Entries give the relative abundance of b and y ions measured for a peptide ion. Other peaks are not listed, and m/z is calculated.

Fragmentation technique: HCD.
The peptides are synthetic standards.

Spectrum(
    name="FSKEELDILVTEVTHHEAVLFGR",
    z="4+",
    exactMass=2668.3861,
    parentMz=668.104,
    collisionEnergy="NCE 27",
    ions={379.209: (2, "y3"), 425.203: (6, "b7(2+)"), 464.754: (3, "y8(2+)"), 481.745: (11, "b8(2+)"), 492.293: (4, "y4"), 499.260: (9, "y13(3+)"), 532.283: (11, "y14(3+)"), 533.283: (4, "y9(2+)"), 538.287: (10, "b9(2+)"), 569.977: (6, "y15(3+)"), 583.807: (7, "y10(2+)"), 587.821: (3, "b10(2+)"), 591.361: (3, "y5"), 607.672: (2, "y16(3+)"), 621.288: (2, "b5"), 633.341: (13, "y11(2+)"), 638.345: (3, "b11(2+)"), 662.398: (4, "y6"), 670.006: (2, "b17(3+)"), 693.685: (3, "b18(3+)"), 697.862: (23, "y12(2+)"), 726.723: (2, "y19(3+)"), 734.372: (4, "b6"), 748.386: (100, "y13(2+)"), 791.441: (3, "y7"), 797.920: (75, "y14(2+)"), 812.436: (5, "y21(3+)"), 841.446: (3, "y22(3+)"), 849.399: (23, "b7"), 854.462: (25, "y15(2+)"), 911.005: (3, "y16(2+)"), 928.500: (6, "y8"), 962.483: (34, "b8"), 1065.559: (2, "y9"), 1075.567: (15, "b9"), 1174.635: (1, "b10")}
)

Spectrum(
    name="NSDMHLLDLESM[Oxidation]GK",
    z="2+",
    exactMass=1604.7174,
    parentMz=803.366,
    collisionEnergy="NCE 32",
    ions={147.113: (47, "y1"), 202.082: (52, "b2"), 204.134: (62, "y2"), 317.109: (71, "b3"), 351.170: (25, "y3"), 438.202: (58, "y4"), 448.150: (10, "b4"), 567.244: (20, "y5"), 579.795: (52, "y10(2+)"), 585.209: (100, "b5"), 645.315: (19, "y11(2+)"), 680.328: (38, "y6"), 698.293: (84, "b6"), 702.828: (7, "y12(2+)"), 795.355: (55, "y7"), 811.377: (43, "b7"), 908.439: (69, "y8"), 926.404: (52, "b8"), 1021.523: (61, "y9"), 1039.488: (24, "b9"), 1158.582: (28, "y10"), 1168.530: (21, "b10"), 1255.562: (8, "b11"), 1289.623: (7, "y11")}
)

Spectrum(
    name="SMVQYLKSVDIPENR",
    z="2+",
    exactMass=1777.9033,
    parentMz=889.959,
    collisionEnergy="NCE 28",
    ions={175.119: (28, "y1"), 219.080: (31, "b2"), 289.162: (24, "y2"), 318.148: (14, "b3"), 446.207: (28, "b4"), 515.257: (83, "y4"), 609.270: (34, "b5"), 628.341: (100, "y5"), 667.359: (7, "y11(2+)"), 722.354: (28, "b6"), 731.388: (17, "y12(2+)"), 743.368: (38, "y6"), 780.923: (31, "y13(2+)"), 842.437: (21, "y7"), 846.443: (7, "y14(2+)"), 929.469: (93, "y8"), 937.481: (10, "b8"), 1057.564: (72, "y9"), 1151.577: (38, "b10"), 1170.648: (45, "y10"), 1264.661: (21, "b11"), 1333.711: (28, "y11"), 1461.770: (7, "y12")}
)

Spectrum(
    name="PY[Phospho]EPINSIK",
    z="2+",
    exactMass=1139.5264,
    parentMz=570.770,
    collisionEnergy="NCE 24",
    ions={147.113: (100, "y1"), 260.197: (36, "y2"), 341.090: (71, "b2"), 347.229: (25, "y3"), 461.272: (32, "y4"), 470.132: (99, "b3"), 671.409: (67, "y6"), 680.269: (55, "b5"), 794.312: (36, "b6"), 800.451: (49, "y7"), 881.344: (63, "b7"), 994.428: (25, "b8"), 1043.481: (37, "y8")}
)

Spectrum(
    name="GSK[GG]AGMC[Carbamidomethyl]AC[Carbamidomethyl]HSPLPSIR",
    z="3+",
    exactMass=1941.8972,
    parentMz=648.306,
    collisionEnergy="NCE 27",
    ions={175.119: (8, "y1"), 387.199: (20, "b3"), 453.761: (4, "y8(2+)"), 458.236: (15, "b4"), 472.288: (10, "y4"), 569.295: (7, "y10(2+)"), 649.311: (73, "y11(2+)"), 682.425: (45, "y6"), 714.831: (8, "y12(2+)"), 743.342: (88, "y13(2+)"), 769.457: (29, "y7"), 778.860: (100, "y14(2+)"), 899.929: (9, "y15(2+)"), 906.516: (5, "y8")}
)

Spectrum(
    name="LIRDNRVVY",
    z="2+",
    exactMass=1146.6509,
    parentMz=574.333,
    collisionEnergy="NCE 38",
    ions={182.081: (35, "y1"), 227.175: (15, "b2"), 281.150: (15, "y2"), 383.277: (12, "b3"), 384.727: (100, "b6(2+)"), 434.262: (22, "b7(2+)"), 461.249: (6, "y7(2+)"), 483.796: (23, "b8(2+)"), 498.303: (75, "b4"), 517.791: (13, "y8(2+)"), 536.319: (6, "y4"), 612.346: (9, "b5"), 650.362: (80, "y5"), 765.389: (38, "y6")}
)

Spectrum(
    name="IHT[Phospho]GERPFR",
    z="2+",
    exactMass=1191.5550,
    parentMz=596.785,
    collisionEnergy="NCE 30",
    ions={175.119: (31, "y1"), 251.150: (100, "b2"), 381.206: (48, "y6(2+)"), 419.240: (33, "y3"), 432.164: (21, "b3"), 471.713: (18, "y7(2+)"), 540.243: (36, "y8(2+)"), 575.341: (21, "y4"), 761.405: (48, "y6"), 774.329: (11, "b6"), 942.419: (22, "y7")}
)

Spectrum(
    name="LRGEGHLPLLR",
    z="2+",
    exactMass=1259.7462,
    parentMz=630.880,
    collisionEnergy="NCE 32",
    ions={175.119: (100, "y1"), 270.192: (13, "b2"), 288.203: (7, "y2"), 325.672: (9, "b6(2+)"), 382.214: (17, "b7(2+)"), 430.741: (13, "b8(2+)"), 456.257: (19, "b4"), 487.283: (32, "b9(2+)"), 496.288: (9, "y9(2+)"), 498.340: (46, "y4"), 543.825: (14, "b10(2+)"), 611.424: (8, "y5"), 650.337: (12, "b6"), 763.421: (42, "b7"), 805.504: (35, "y7"), 973.558: (18, "b9"), 991.568: (62, "y9"), 1086.642: (24, "b10")}
)

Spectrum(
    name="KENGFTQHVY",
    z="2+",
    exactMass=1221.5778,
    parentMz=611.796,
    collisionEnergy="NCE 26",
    ions={182.081: (3, "y1"), 258.145: (2, "b2"), 281.150: (11, "y2"), 372.188: (2, "b3"), 418.208: (9, "y3"), 471.725: (100, "b8(2+)"), 521.259: (89, "b9(2+)"), 546.267: (2, "y4"), 576.278: (2, "b5"), 647.315: (5, "y5"), 677.325: (3, "b6"), 794.383: (2, "y6"), 805.384: (22, "b7"), 851.405: (5, "y7"), 942.443: (25, "b8"), 965.448: (13, "y8"), 1094.490: (12, "y9")}
)

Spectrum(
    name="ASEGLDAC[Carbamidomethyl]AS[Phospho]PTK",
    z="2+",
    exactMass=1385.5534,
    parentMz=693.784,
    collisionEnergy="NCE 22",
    ions={147.113: (21, "y1"), 159.076: (15, "b2"), 288.119: (6, "b3"), 345.140: (22, "b4"), 345.213: (10, "y3"), 458.225: (28, "b5"), 512.212: (17, "y4"), 573.251: (19, "b6"), 583.249: (18, "y5"), 614.749: (48, "y11(2+)"), 658.265: (17, "y12(2+)"), 743.279: (21, "y6"), 804.319: (7, "b8"), 814.316: (43, "y7"), 929.343: (100, "y8"), 1042.427: (23, "y9"), 1099.449: (50, "y10")}
)